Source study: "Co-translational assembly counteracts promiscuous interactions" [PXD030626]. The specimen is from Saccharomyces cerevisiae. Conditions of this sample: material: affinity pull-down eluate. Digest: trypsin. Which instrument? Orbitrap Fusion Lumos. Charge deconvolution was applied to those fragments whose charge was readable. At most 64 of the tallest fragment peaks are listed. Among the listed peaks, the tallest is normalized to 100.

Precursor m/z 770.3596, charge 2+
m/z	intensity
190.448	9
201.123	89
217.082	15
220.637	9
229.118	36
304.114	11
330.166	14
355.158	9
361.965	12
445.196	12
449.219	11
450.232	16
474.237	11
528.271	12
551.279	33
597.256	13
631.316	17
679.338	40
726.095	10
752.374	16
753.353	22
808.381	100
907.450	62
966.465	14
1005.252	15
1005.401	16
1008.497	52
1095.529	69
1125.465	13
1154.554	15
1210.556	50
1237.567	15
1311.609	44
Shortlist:
  DLTDSTVEQTSSTR (very high)
Modifications: none; Calculated monoisotopic mass: 1538.7060 Da; Precursor mass error: -0.9 ppm; Matched intensity: 73%; Bonds covered: 9 of 13; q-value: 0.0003; Species: Saccharomyces cerevisiae; Peptide ends: one end was not made by the enzyme
Explained peaks: 201.123 [a2] | 217.082 [int TD] | 229.118 [b2] | 304.114 [int TDS] | 330.166 [b3] | 445.196 [b4] | 450.232 [y4] | 551.279 [y5] | 679.338 [y6] | 808.381 [y7] | 907.450 [y8] | 1008.497 [y9] | 1095.529 [y10] | 1210.556 [y11] | 1311.609 [y12]